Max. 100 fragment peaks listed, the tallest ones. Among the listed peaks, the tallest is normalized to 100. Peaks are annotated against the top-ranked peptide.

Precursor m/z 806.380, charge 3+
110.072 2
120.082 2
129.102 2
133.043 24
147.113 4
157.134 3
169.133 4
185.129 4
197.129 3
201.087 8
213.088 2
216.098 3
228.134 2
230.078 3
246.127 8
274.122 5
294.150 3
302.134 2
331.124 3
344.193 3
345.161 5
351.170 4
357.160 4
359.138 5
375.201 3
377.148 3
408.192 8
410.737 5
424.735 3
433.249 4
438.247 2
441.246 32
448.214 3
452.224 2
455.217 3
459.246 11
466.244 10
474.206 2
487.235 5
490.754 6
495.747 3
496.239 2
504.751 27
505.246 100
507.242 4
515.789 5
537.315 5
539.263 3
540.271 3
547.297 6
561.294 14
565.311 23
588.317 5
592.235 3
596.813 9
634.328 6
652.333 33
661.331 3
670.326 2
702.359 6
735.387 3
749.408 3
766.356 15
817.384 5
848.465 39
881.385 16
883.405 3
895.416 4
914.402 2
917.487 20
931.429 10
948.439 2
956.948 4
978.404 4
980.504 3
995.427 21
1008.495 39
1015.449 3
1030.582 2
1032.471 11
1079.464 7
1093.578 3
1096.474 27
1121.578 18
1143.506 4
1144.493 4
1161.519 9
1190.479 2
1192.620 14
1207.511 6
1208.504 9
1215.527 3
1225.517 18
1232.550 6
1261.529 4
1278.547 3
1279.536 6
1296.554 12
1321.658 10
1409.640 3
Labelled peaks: [(147.11, "y1"), (294.15, "y2"), (351.17, "y3"), (408.19, "y4"), (505.25, "y5"), (766.36, "y7"), (881.39, "y8"), (995.43, "y9"), (1096.47, "y10"), (1225.52, "y11"), (1296.55, "y12"), (1409.64, "y13"), (228.13, "b2"), (466.24, "b4"), (565.31, "b5"), (375.20, "b7^2"), (848.47, "b8"), (424.74, "b8^2"), (1008.50, "b9"), (504.75, "b9^2"), (1121.58, "b10"), (561.29, "b10^2"), (1192.62, "b11"), (596.81, "b11^2"), (1321.66, "b12"), (661.33, "b12^2"), (956.95, "b17^2"), (129.10, "y1-H2O"), (344.19, "y4-CH4SO"), (441.25, "y5-CH4SO"), (588.32, "y6-CH4SO"), (702.36, "y7-CH4SO"), (931.43, "y9-CH4SO"), (978.40, "y9-NH3"), (1032.47, "y10-CH4SO"), (1161.52, "y11-CH4SO"), (1207.51, "y11-H2O"), (1232.55, "y12-CH4SO"), (1278.55, "y12-H2O"), (1279.54, "y12-NH3"), (547.30, "b5-H2O"), (634.33, "b6-H2O"), (495.75, "b9-H2O^2"), (496.24, "b9-NH3^2"), (817.38, "b15-H2O^2"), (948.44, "b17-NH3^2"), (438.25, "a4"), (537.32, "a5"), (980.50, "a9"), (1093.58, "a10"), (157.13, "int(LA-CO)"), (169.13, "int(PV-CO)"), (185.13, "int(LA)"), (197.13, "int(PV)"), (201.09, "int(AE)"), (216.10, "int(NT)"), (230.08, "int(ND)"), (246.13, "int(C(+57.02)L-CO)"), (274.12, "int(C(+57.02)L)"), (302.13, "int(AET)"), (331.12, "int(TND)"), (345.16, "int(C(+57.02)LA)"), (357.16, "int(PVC(+57.02))"), (359.14, "int(PGGM(+15.99))"), (377.15, "int(DNF)"), (452.22, "int(NTHV)"), (474.21, "int(C(+57.02)LAE)"), (670.33, "int(PVC(+57.02)LAE)"), (110.07, "imm(H)"), (120.08, "imm(F)"), (133.04, "imm(C(cam))")]
Suggested sequence: INTHVSPVC(+57.02)LAETNDNFPGGM(+15.99)K (99%)
Monoisotopic mass: 2416.1151 Da
Explained intensity: 81%
Cleavages seen: 17 of 21
Precursor neutral mass: 2416.118 Da

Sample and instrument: The biological source of the sample is Danio rerio. Sample conditions: material: gastrointestinal tract. Protease used: trypsin. Spectra were recorded on Q Exactive HF using HCD fragmentation.